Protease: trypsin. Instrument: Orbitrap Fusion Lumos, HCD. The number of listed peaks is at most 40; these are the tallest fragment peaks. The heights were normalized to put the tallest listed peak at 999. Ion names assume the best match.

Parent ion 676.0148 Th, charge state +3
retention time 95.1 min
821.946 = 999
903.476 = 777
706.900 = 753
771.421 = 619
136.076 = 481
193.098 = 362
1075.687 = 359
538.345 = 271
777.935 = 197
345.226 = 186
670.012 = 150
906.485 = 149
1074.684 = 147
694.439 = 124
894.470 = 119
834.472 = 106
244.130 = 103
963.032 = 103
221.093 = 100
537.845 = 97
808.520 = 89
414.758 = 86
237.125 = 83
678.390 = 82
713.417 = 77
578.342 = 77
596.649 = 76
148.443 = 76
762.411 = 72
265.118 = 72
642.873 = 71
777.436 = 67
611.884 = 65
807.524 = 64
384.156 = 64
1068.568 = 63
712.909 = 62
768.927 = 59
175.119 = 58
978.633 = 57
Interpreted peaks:
y1 175.12
y3 345.23
y7++ 414.76
y11++ 642.87
y12++ 678.39
y13++ 706.90
y14++ 771.42
y15++ 821.95
y16++ 903.48
b2 221.09
b3 384.16
y14-H2O++ 762.41
y16-H2O++ 894.47
a2 193.10
precursor-H2O+++ 670.01
int YT-CO 237.13
int YT 265.12
Y immonium 136.08
Possible peptides:
* GYYTEGAELVDRVLDAVR | very high, 99%
Modified residues: none
Molecular formula: C89H140N24O30
Error: +2.9 ppm
Explained intensity: 67%
Bonds covered: 9 of 17
Likely interfering peptide: VGSLLEDSFPGLLGLHVLR, charge 3, m/z 674.72; its peaks: b3 244.13, y6 694.44, y7 807.52, y10 1074.68